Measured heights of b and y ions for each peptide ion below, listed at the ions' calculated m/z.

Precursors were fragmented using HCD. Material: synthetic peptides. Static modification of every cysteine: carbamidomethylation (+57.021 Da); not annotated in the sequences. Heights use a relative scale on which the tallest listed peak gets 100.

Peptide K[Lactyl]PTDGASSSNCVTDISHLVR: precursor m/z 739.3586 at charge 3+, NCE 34
(175.119,12) y1
(262.669,5) y4++
(274.187,9) y2
(298.176,13) b2
(306.185,5) y5++
(362.727,5) y6++
(365.174,3) b7++
(387.271,10) y3
(399.224,9) b3
(420.240,3) y7++
(470.764,9) y8++
(509.228,2) b10++
(514.251,6) b4
(520.298,3) y9++
(524.330,12) y4
(571.272,6) b5
(611.362,42) y5
(642.309,12) b6
(724.446,31) y6
(729.341,5) b7
(816.373,6) b8
(839.473,27) y7
(903.405,5) b9
(940.521,100) y8
(1017.448,12) b10
(1039.589,25) y9

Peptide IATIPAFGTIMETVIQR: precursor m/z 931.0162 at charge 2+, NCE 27
(185.128,6) b2
(286.176,30) b3
(399.260,7) b4
(416.262,3) y3
(616.378,2) y5
(731.890,67) y13++
(745.420,3) y6
(788.432,4) y14++
(876.461,12) y7
(989.545,7) y8
(1090.593,3) y9
(1147.614,19) y10
(1294.682,10) y11
(1365.719,3) y12
(1462.772,100) y13

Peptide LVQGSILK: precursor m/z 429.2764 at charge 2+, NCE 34
(147.113,46) y1
(213.160,35) b2
(260.197,65) y2
(323.200,2) y6++
(373.281,19) y3
(460.313,14) y4
(485.272,4) b5
(517.334,72) y5
(645.393,100) y6
(744.461,57) y7

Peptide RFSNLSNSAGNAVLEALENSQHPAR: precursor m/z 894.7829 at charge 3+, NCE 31
(175.119,23) y1
(246.156,8) y2
(304.177,5) b2
(343.209,46) y3
(480.268,18) y4
(574.776,13) b11++
(608.326,8) y5
(610.294,100) b12++
(618.336,15) b5
(626.307,5) y11++
(659.829,13) b13++
(695.358,10) y6
(705.368,10) b6
(780.892,5) b15++
(809.401,26) y7
(816.410,13) b16++
(819.411,10) b7
(872.952,8) b17++
(906.443,8) b8
(938.444,41) y8
(977.480,8) b9
(1034.501,13) b10
(1051.528,26) y9
(1122.565,31) y10
(1148.544,13) b11
(1219.581,23) b12
(1251.608,33) y11
(1318.650,15) b13
(1364.692,33) y12
(1431.734,8) b14
(1463.760,8) y13
(1560.776,8) b15

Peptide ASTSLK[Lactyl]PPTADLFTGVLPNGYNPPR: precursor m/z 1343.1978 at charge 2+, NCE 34
(159.076,2) b2
(175.119,9) y1
(272.172,3) y2
(347.156,5) b4
(369.224,23) y3
(460.240,11) b5
(483.267,10) y4
(646.331,3) y5
(660.356,3) b6
(703.352,5) y6
(914.448,79) y8
(916.471,5) y17++
(992.025,3) b19++
(1013.523,100) y19++
(1027.532,38) y9
(1113.581,11) y20++
(1126.600,8) y10
(1183.622,36) y11
(1284.670,31) y12
(1431.738,25) y13
(1544.822,27) y14
(1659.849,9) y15
(1730.886,6) y16
(1928.986,13) y18

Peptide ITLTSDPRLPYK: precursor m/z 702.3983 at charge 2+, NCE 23
(595.332,50) y10++
(631.330,50) b6
(645.856,50) y11++
(773.467,100) y6